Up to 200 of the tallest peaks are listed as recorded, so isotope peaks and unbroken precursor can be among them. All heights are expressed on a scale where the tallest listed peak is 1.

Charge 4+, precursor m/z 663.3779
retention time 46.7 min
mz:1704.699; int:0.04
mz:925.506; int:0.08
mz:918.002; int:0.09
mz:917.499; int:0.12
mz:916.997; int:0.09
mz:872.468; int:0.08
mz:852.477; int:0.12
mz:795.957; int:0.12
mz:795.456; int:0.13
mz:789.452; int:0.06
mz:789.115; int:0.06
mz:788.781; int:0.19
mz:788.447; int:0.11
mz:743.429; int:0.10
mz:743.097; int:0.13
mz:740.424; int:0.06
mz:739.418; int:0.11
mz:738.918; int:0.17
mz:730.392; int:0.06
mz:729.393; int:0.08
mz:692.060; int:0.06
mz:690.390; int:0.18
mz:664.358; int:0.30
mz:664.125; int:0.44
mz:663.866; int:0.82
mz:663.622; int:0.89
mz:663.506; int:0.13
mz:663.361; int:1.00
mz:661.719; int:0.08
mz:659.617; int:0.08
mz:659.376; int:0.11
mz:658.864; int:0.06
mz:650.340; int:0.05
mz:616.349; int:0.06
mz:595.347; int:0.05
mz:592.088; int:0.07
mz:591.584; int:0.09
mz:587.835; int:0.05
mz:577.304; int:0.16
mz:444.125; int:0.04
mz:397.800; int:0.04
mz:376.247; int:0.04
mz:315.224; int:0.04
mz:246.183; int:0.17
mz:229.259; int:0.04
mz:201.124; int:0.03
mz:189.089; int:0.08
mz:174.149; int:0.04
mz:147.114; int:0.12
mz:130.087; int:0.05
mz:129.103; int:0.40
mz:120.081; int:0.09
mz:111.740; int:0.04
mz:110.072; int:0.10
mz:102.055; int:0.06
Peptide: STVHKDVTERLPLINEKLAMEVK (99%)
Modifications: none
Elemental formula: C116H200N32O36S
Calculated monoisotopic mass: 2649.4524 Da
Precursor mass error: +11.4 ppm
Share of listed intensity explained: 39%
Bond coverage: 11 of 22
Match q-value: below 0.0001
Protein: Sporulation transcriptional regulator SpoIIID (DEACI_0347, A0A8S0X326)
Residues: 35-57
Protein's organism: Acididesulfobacillus acetoxydans
Order not shown by the fragments: S1-T2, H4-D6, V7-L13, A19-E21
Ion assignments:
ion	m/z
y1	147.11
y2	246.18
y5	577.30
y6	690.39
y10++	587.84
y17+++	661.72
y20+++	788.45
y20++++	591.58
b2	189.09
b13++	738.92
b14++	795.46
b15++	852.48
b16++	917.00
b18+++	692.06
y1-H2O	129.10
y1-NH3	130.09
b6-H2O	650.34
precursor-H2O++++	658.86
int(TV)	201.12
immonium E	102.06
immonium H	110.07
b13++ isotope	739.42
y20+++ isotope	788.78
y20+++ 2nd isotope	789.12
y20+++ 3rd isotope	789.45
b14++ isotope	795.96
b16++ isotope	917.50
b16++ 2nd isotope	918.00

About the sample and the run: Species of origin: Acididesulfobacillus acetoxydans. Experimental condition: strain: DSM 29876; material: cells; medium: anoxic basal medium with glycerol and yeast extract; time: mid-exponential phase; treatment: nitrate as electron acceptor (20 mM nitrate). The proteins had been digested by trypsin. Fragment spectra were generated by HCD and measured on Orbitrap Exploris 480.